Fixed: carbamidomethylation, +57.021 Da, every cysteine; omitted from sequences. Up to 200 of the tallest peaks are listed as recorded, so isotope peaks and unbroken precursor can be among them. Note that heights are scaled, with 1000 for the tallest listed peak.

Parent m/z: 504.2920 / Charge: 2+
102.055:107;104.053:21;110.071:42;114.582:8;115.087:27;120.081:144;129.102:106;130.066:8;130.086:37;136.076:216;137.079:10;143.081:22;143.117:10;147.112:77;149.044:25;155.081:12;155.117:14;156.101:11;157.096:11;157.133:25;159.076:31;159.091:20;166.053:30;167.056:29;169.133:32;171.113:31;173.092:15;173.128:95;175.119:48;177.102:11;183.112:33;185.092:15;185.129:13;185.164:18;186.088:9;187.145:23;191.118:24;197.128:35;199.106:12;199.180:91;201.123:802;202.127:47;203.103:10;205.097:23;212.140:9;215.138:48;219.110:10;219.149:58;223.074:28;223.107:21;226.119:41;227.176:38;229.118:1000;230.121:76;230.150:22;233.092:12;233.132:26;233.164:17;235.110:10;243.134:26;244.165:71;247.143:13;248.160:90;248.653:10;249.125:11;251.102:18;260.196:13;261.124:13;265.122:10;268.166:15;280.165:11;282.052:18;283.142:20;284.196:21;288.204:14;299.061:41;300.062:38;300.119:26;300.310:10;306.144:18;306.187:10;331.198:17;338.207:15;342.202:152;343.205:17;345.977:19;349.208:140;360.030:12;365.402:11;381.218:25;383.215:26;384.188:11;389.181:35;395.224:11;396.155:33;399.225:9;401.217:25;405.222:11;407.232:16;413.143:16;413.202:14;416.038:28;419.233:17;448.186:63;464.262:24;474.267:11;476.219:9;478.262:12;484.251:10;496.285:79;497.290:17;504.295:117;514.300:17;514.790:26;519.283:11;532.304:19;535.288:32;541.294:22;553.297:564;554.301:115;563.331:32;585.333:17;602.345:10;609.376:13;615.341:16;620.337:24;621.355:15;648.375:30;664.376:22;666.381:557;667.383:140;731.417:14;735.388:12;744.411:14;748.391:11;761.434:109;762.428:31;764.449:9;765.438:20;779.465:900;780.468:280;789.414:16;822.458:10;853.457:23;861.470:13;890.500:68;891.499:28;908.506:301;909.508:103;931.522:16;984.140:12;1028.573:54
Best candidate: VEILGFTTK
P(correct): 0.99
Modified residues: none; Molecular formula: C47H78N10O14; Precursor mass error: -0.4 ppm; Bonds covered: 7 of 8; Neutral mass: 1006.569 Da; Order not shown by the fragments: G5-F6
Explained peaks: [(147.112, "y1 +K"), (248.160, "y2 +T"), (349.208, "y3 +T"), (553.297, "y5 +GF"), (666.381, "y6 +L"), (779.465, "y7 +I"), (908.506, "y8 +E"), (229.118, "b2 +VE"), (342.202, "b3 +I"), (861.470, "b8"), (129.102, "y1-H2O"), (130.086, "y1-NH3"), (230.150, "y2-H2O"), (331.198, "y3-H2O"), (478.262, "y4-H2O"), (535.288, "y5-H2O"), (648.375, "y6-H2O"), (890.500, "y8-H2O"), (201.123, "a2"), (504.295, "prec++"), (143.117, "int(LG-CO)"), (171.113, "int(LG)"), (177.102, "int(GF-CO)"), (185.092, "int(TT-H2O)"), (199.180, "int(IL-CO)"), (203.103, "int(TT)"), (205.097, "int(GF)"), (215.138, "int(EI-CO)"), (227.176, "int(IL)"), (243.134, "int(EI)"), (249.125, "int(FT)"), (284.196, "int(ILG)"), (306.144, "int(GFT)"), (102.055, "immonium E"), (120.081, "immonium F"), (202.127, "a2 13C"), (230.121, "b2 13C"), (343.205, "b3 13C"), (554.301, "y5 13C"), (667.383, "y6 13C"), (780.468, "y7 13C"), (891.499, "y8-H2O 13C"), (909.508, "y8 13C")]

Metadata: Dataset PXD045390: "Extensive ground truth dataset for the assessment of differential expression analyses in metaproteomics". For digestion, trypsin was used. Mass spectrometer Orbitrap Exploris 480, fragmentation HCD.